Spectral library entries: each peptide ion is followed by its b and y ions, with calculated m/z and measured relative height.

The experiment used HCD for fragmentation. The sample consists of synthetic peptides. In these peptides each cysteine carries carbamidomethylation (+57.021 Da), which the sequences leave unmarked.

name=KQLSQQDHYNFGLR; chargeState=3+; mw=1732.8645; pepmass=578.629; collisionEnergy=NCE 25
175.119 / 95 <y1>
246.650 / 2 <y4²⁺>
257.161 / 69 <b2>
288.203 / 7 <y2>
293.171 / 3 <b5²⁺>
345.224 / 62 <y3>
370.245 / 68 <b3>
385.203 / 7 <y6²⁺>
414.714 / 10 <b7²⁺>
453.733 / 217 <y7²⁺>
457.277 / 14 <b4>
483.244 / 222 <b8²⁺>
492.293 / 75 <y4>
511.246 / 49 <y8²⁺>
564.775 / 113 <b9²⁺>
575.275 / 56 <y9²⁺>
585.336 / 22 <b5>
606.336 / 270 <y5>
621.797 / 70 <b10²⁺>
639.305 / 53 <y10²⁺>
682.821 / 498 <y11²⁺>
695.331 / 16 <b11²⁺>
713.394 / 12 <b6>
723.842 / 46 <b12²⁺>
739.363 / 999 <y12²⁺>
769.399 / 229 <y6>
780.384 / 34 <b13²⁺>
803.392 / 718 <y13²⁺>
828.421 / 86 <b7>
906.458 / 65 <y7>
965.480 / 19 <b8>
1021.485 / 47 <y8>
1149.544 / 17 <y9>
1277.602 / 6 <y10>
1364.634 / 14 <y11>
END

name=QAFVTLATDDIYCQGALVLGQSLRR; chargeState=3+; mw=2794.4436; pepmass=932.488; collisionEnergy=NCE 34
175.119 / 337 <y1>
200.103 / 209 <b2>
347.171 / 428 <b3>
729.404 / 94 <y13²⁺>
810.936 / 231 <y14²⁺>
867.478 / 543 <y15²⁺>
924.991 / 437 <y16²⁺>
982.505 / 247 <y17²⁺>
1033.028 / 534 <y18²⁺>
1068.547 / 986 <y19²⁺>
1125.089 / 579 <y20²⁺>
1175.613 / 999 <y21²⁺>
1225.147 / 388 <y22²⁺>
1298.681 / 435 <y23²⁺>
END

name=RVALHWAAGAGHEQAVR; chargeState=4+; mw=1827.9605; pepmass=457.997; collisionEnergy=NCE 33
175.119 / 503 <y1>
274.187 / 95 <y2>
289.182 / 338 <b5²⁺>
327.214 / 112 <b3>
345.224 / 156 <y3>
370.196 / 238 <y6²⁺>
382.222 / 267 <b6²⁺>
398.707 / 140 <y7²⁺>
409.888 / 66 <b12³⁺>
417.740 / 302 <b7²⁺>
434.225 / 128 <y8²⁺>
440.298 / 859 <b4>
452.902 / 47 <b13³⁺>
462.736 / 390 <y9²⁺>
463.897 / 47 <y13³⁺>
473.283 / 398 <y4>
481.770 / 209 <b9²⁺>
498.254 / 647 <y10²⁺>
517.288 / 127 <b10²⁺>
525.271 / 90 <y15³⁺>
533.773 / 580 <y11²⁺>
545.799 / 200 <b11²⁺>
577.357 / 999 <b5>
602.326 / 535 <y5>
626.813 / 149 <y12²⁺>
739.385 / 112 <y6>
796.406 / 206 <y7>
924.465 / 140 <y9>
995.502 / 84 <y10>
1066.539 / 43 <y11>
END

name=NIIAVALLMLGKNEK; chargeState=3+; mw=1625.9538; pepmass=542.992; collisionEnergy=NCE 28
147.113 / 56 <y1>
228.134 / 201 <b2>
276.155 / 10 <y2>
341.218 / 57 <b3>
390.198 / 19 <y3>
412.255 / 12 <b4>
466.765 / 13 <y8²⁺>
518.293 / 16 <y4>
523.307 / 34 <y9²⁺>
558.826 / 110 <y10²⁺>
575.315 / 57 <y5>
608.360 / 133 <y11²⁺>
643.879 / 378 <y12²⁺>
688.399 / 51 <y6>
700.421 / 999 <y13²⁺>
756.963 / 34 <y14²⁺>
819.439 / 73 <y7>
932.523 / 58 <y8>
1045.607 / 28 <y9>
1116.645 / 29 <y10>
1215.713 / 6 <y11>
END

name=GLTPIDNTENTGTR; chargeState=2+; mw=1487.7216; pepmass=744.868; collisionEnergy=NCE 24
171.113 / 80 <b2>
175.119 / 44 <y1>
272.160 / 99 <b3>
333.188 / 35 <y3>
434.236 / 36 <y4>
548.279 / 57 <y5>
609.291 / 999 <y11²⁺>
659.815 / 283 <y12²⁺>
677.321 / 41 <y6>
778.369 / 28 <y7>
892.412 / 63 <y8>
941.457 / 44 <b9>
1007.439 / 93 <y9>
1217.576 / 190 <y11>
END

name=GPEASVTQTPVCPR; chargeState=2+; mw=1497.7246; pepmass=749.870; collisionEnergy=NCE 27
155.081 / 139 <b2>
175.119 / 70 <y1>
272.172 / 164 <y2>
284.124 / 250 <b3>
355.161 / 183 <b4>
432.202 / 129 <y3>
442.193 / 126 <b5>
541.262 / 143 <b6>
628.324 / 790 <y5>
642.309 / 82 <b7>
721.359 / 73 <y13²⁺>
729.371 / 389 <y6>
770.368 / 53 <b8>
857.430 / 341 <y7>
871.416 / 121 <b9>
958.477 / 999 <y8>
1057.546 / 326 <y9>
1067.537 / 35 <b11>
1144.578 / 368 <y10>
1215.615 / 154 <y11>
1344.658 / 75 <y12>
END

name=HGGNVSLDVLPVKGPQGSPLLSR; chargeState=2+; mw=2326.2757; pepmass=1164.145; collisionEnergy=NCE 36
175.119 / 174 <y1>
195.088 / 212 <b2>
366.152 / 154 <b4>
465.220 / 141 <b5>
780.363 / 423 <b8>
879.432 / 185 <b9>
992.516 / 195 <b10>
1011.558 / 473 <y10>
1139.653 / 156 <y11>
1335.774 / 999 <y13>
1448.858 / 155 <y14>
1547.927 / 112 <y15>
1863.070 / 174 <y18>
END

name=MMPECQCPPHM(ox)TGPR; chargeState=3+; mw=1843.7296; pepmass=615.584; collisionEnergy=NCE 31
175.119 / 43 <y1>
263.088 / 223 <b2>
272.172 / 22 <y2>
329.193 / 84 <y3>
357.671 / 24 <y6²⁺>
406.198 / 25 <y7²⁺>
430.241 / 84 <y4>
454.724 / 319 <y8²⁺>
534.739 / 170 <y9²⁺>
577.276 / 95 <y5>
598.769 / 68 <y10²⁺>
678.784 / 485 <y11²⁺>
714.335 / 59 <y6>
743.305 / 269 <y12²⁺>
791.832 / 999 <y13²⁺>
811.388 / 117 <y7>
857.352 / 46 <y14²⁺>
908.441 / 574 <y8>
1068.471 / 119 <y9>
1196.530 / 17 <y10>
END

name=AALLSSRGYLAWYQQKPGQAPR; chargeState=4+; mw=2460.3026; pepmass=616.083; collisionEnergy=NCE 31
143.081 / 236 <b2>
175.119 / 36 <y1>
256.166 / 425 <b3>
272.172 / 61 <y2>
313.174 / 75 <y6²⁺>
369.250 / 32 <b4>
377.222 / 34 <y7²⁺>
391.544 / 47 <y10³⁺>
441.251 / 54 <y8²⁺>
453.570 / 42 <y11³⁺>
505.281 / 94 <y9²⁺>
528.289 / 38 <y5>
586.812 / 333 <y10²⁺>
625.342 / 974 <y6>
664.355 / 70 <b18³⁺>
669.350 / 106 <y17³⁺>
679.852 / 294 <y11²⁺>
698.361 / 859 <y18³⁺>
715.370 / 242 <y12²⁺>
730.720 / 94 <b20³⁺>
736.055 / 999 <y19³⁺>
753.437 / 112 <y7>
756.436 / 36 <b8>
771.912 / 102 <y13²⁺>
773.750 / 623 <y20³⁺>
797.429 / 153 <y21³⁺>
881.495 / 120 <y8>
919.500 / 90 <b9>
1009.554 / 59 <y9>
1032.584 / 89 <b10>
1103.621 / 116 <b11>
END